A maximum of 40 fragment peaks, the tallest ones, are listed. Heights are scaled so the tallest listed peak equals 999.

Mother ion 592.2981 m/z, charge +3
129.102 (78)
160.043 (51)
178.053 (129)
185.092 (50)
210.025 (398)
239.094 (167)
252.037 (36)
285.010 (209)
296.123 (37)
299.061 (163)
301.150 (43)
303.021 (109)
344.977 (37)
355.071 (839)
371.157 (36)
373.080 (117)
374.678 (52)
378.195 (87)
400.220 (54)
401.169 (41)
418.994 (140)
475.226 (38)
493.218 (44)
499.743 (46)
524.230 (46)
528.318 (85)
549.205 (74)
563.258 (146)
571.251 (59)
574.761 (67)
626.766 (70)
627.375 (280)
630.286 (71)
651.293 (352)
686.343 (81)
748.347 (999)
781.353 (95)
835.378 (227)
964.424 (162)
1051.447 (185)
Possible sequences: {"VKASAAVPSESPSADSSGK": 0.99}
Mods: none; Chemical formula: C73H123N21O30; Theoretical neutral mass: 1773.8745 Da; Intensity explained: 46%; Taxon: Chlamydomonas reinhardtii; Order not shown by the fragments: V1-A6, S13-A14, S16-K19
Annotation: 378.195: y4 | 493.218: y5 | 651.293: y7 | 748.347: y8 | 374.678: y8^2+ | 835.378: y9 | 964.424: y10 | 1051.447: y11 | 574.761: y12^2+ | 528.318: b6 | 627.375: b7 | 129.102: y1-H2O | 185.092: int. PS | 301.150: int. ASAA | 371.157: int. PSAD | 401.169: int. PSES

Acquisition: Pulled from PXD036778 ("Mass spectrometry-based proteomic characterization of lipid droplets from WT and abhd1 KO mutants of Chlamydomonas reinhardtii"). Material from Chlamydomonas reinhardtii was analysed. Lipid droplets isolated by sucrose gradient flotation from French-press lysed N-starved cells, detergent and salt washed, trypsin digested, nanoLC-MS/MS on Q Exactive HF, label-free. Sample details: material: isolated lipid droplets; treatment: nitrogen starvation; genotype: wild type. The digesting enzyme was trypsin. Analysis was carried out on Q Exactive HF.